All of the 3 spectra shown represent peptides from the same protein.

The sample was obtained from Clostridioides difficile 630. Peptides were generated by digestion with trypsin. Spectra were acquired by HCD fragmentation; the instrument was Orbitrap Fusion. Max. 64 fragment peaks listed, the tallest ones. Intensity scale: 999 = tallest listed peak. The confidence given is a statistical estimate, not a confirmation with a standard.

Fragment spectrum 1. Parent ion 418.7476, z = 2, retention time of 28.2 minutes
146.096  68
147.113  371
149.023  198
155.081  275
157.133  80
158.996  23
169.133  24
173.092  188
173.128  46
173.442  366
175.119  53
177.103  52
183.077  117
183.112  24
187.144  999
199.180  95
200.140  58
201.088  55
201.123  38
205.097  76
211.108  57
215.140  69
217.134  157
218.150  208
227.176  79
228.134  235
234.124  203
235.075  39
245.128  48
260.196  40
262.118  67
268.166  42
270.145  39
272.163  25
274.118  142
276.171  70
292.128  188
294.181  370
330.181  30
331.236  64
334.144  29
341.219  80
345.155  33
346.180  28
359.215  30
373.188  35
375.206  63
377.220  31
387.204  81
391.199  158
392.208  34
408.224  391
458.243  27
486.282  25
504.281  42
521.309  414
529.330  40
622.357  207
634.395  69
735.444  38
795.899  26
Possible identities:
1) TLGFSIAK: high
Identified fragments: a2 = 187.144 | y1 = 147.113 | y2 = 218.150 | y6 = 622.357 | int GFS = 292.128 | int GFS-H2O = 274.118 | b2 = 215.140 | y3 = 331.236 | y2-H2O = 200.140 | y2-NH3 = 201.123 | y7 = 735.444 | y7-H2O++ = 359.215 | b3 = 272.163

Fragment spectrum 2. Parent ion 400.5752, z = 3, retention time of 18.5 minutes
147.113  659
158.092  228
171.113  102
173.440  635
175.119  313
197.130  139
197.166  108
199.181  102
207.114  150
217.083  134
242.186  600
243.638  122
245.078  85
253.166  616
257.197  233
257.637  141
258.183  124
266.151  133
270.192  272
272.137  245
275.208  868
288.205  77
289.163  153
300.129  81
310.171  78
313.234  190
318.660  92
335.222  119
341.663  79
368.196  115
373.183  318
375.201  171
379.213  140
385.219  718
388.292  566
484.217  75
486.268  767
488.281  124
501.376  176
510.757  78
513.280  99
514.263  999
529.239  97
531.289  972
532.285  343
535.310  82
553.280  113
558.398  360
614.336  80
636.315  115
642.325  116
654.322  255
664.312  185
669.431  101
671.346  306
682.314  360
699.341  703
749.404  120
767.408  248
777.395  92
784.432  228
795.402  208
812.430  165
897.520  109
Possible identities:
1) IRDEQGLLKK: very high
Identified fragments: b4 = 514.263 | y2 = 275.208 | a4 = 486.268 | b3 = 385.219 | b6 = 699.341 | y1 = 147.113 | b2-NH3 = 253.166 | int LK = 242.186 | y3 = 388.292 | y5 = 558.398 | b6-NH3 = 682.314 | a6 = 671.346 | b2 = 270.192 | int RD = 272.137 | y2-H2O = 257.197 | a7 = 784.432 | b7-NH3 = 795.402 | y4 = 501.376 | b7 = 812.430 | b4++ = 257.637 | int DE-CO = 217.083 | y2-NH3 = 258.183 | y6-NH3++ = 335.222 | b5 = 642.325 | b3-NH3 = 368.196 | int GL = 171.113 | y6-NH3 = 669.431 | int RDEQ = 529.239 | int DE = 245.078 | b6-NH3++ = 341.663

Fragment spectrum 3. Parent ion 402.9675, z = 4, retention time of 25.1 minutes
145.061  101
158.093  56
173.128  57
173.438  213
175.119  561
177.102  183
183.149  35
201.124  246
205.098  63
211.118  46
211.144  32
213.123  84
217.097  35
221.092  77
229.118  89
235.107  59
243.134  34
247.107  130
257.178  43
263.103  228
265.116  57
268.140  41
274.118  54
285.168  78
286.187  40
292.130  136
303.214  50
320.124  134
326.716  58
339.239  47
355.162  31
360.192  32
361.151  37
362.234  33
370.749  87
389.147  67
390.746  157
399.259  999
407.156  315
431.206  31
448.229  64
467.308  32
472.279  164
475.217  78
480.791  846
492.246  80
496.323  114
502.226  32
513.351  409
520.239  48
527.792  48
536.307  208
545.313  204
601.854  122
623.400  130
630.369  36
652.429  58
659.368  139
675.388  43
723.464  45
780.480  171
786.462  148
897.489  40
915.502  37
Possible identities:
1) SGFDLEYGARPLKR: very high
Identified fragments: y7++ = 399.259 | y8++ = 480.791 | y1 = 175.119 | y4 = 513.351 | b4 = 407.156 | int DL-CO = 201.124 | int FD = 263.103 | y9-H2O++ = 536.307 | y9++ = 545.313 | int GF-CO = 177.102 | y7-NH3 = 780.480 | y8-NH3++ = 472.279 | y7-NH3++ = 390.746 | y11++ = 659.368 | b3 = 292.130 | int GFD = 320.124 | y10++ = 601.854 | y4-NH3 = 496.323 | b2 = 145.061 | int DL = 229.118 | y6++ = 370.749 | a5 = 492.246 | int GAR = 285.168 | int YG = 221.092 | b4-H2O = 389.147 | int YGAR = 448.229 | int GF = 205.098 | int FD-CO = 235.107 | y5-NH3++ = 326.716 | y5-NH3 = 652.429 | y1-NH3 = 158.093 | b3-H2O = 274.118 | y2 = 303.214 | b5 = 520.239 | int PLK = 339.239 | y6-NH3 = 723.464 | y4++ = 257.178 | y2-NH3 = 286.187 | int PL-CO = 183.149 | int LE = 243.134 | y6-NH3++ = 362.234 | int PL = 211.144 | b5-H2O = 502.226

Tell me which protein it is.
Class III stress response-related ATPase, AAA+ superfamily (clpC, Q18CA9).

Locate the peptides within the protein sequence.
IRDEQGLLKK (448-457), TLGFSIAK (675-682), SGFDLEYGARPLKR (763-776).

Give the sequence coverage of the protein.
Covered residues: 32/815 (4%).